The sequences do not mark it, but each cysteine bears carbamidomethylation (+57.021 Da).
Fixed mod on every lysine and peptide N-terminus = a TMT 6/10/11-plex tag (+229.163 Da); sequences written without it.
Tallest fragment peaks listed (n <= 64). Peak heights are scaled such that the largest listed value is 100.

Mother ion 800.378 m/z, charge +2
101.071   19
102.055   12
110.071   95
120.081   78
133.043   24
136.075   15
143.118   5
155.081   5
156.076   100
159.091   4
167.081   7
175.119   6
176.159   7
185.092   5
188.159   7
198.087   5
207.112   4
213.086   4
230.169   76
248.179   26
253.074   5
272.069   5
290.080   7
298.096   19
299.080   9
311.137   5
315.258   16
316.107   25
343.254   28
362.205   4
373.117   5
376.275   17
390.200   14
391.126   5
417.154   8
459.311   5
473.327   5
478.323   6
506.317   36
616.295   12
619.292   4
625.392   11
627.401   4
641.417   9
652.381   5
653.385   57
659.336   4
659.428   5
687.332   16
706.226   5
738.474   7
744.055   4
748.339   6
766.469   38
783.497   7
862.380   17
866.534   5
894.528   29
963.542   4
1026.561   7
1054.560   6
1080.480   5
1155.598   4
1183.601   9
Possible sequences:
1) LYFLQCETCH 99%
PTMs: only the fixed ones
Calculated mass: 1598.7424 Da
Share of listed intensity explained: 75%
Source protein: Eukaryotic translation initiation factor 2 subunit 2 (EIF2S2, P20042)
Position in protein: 297-306
Organism: Homo sapiens
Peptide ends: one end was not made by the enzyme
Residues whose order the peaks leave open: none
Annotated peaks: {"y1+": 156.076, "H immonium": 110.071, "F immonium": 120.081, "tag ion": 230.169, "b3+": 653.385, "b4+": 766.469, "b2+": 506.317, "b5+": 894.528, "b1+": 343.254, "y2+": 316.107, "C(cam) immonium": 133.043, "y2-H2O+": 298.096, "Q immonium": 101.071, "a1+": 315.258, "Y immonium": 136.075, "E immonium": 102.055, "a3+": 625.392, "b7+": 1183.601, "y3+": 417.154, "a6+": 1026.561, "a4+": 738.474, "internal CE": 290.080, "a2+": 478.323, "b6+": 1054.560, "internal YF": 311.137, "internal CET": 391.126, "internal CE-H2O": 272.069, "internal CET-H2O": 373.117, "a5+": 866.534, "y5+": 706.226, "a7+": 1155.598}

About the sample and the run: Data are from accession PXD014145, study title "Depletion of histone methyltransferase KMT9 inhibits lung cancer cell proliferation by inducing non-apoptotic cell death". The sample was obtained from Homo sapiens. Experimental condition: strain: A549; material: cells; time: 3 days after transfection; medium: DMEM with 10% fetal calf serum; mixed conditions: siControl and siKMT9alpha knock-down, 4 replicates each. Proteolytic enzyme: trypsin. Mass spectrometer: Q Exactive. Fragmentation method: HCD.